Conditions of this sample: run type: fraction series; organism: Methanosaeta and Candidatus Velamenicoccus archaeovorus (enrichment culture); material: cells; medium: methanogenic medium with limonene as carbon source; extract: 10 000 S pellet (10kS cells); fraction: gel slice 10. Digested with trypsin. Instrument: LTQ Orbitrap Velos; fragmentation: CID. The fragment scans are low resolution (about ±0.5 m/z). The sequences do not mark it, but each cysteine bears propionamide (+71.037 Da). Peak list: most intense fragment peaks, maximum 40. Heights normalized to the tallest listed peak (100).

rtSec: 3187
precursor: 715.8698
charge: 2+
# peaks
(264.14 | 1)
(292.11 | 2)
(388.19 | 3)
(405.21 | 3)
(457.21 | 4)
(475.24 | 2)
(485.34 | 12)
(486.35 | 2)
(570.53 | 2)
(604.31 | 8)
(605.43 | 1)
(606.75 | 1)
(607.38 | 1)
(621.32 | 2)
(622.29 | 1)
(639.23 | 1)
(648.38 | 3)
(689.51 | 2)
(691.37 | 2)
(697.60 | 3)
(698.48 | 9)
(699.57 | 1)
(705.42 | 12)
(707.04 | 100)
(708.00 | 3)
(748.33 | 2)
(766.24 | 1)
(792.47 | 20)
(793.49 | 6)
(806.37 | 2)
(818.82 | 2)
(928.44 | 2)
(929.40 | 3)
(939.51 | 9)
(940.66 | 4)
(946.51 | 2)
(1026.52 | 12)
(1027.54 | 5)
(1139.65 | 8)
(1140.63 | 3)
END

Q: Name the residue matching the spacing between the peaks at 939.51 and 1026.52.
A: Taking the difference yields 87.01, in agreement with serine (S), residue mass 87.03.

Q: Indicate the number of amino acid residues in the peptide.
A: 13 residues long.

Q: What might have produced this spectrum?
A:
  QYLSFSGYPAGLK - 0.99

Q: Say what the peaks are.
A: 485.34 y(5)+, 648.38 y(6)+, 705.42 y(7)+, 792.47 y(8)+, 939.51 y(9)+, 1026.52 y(10)+, 1139.65 y(11)+, 292.11 b(2)+, 405.21 b(3)+, 475.24 b(4)-NH3+, 621.32 b(5)-H2O+, 928.44 b(8)-H2O+, 929.40 b(8)-NH3+, 264.14 a(2)+, 707.04 prec-H2O++, 486.35 y(5)+ isotope, 793.49 y(8)+ isotope, 940.66 y(9)+ isotope, 1027.54 y(10)+ isotope, 1140.63 y(11)+ isotope

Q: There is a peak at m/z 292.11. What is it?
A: Peak at m/z 292.11, assigned b(2)+: the first 2 residues (QY), charge 1+.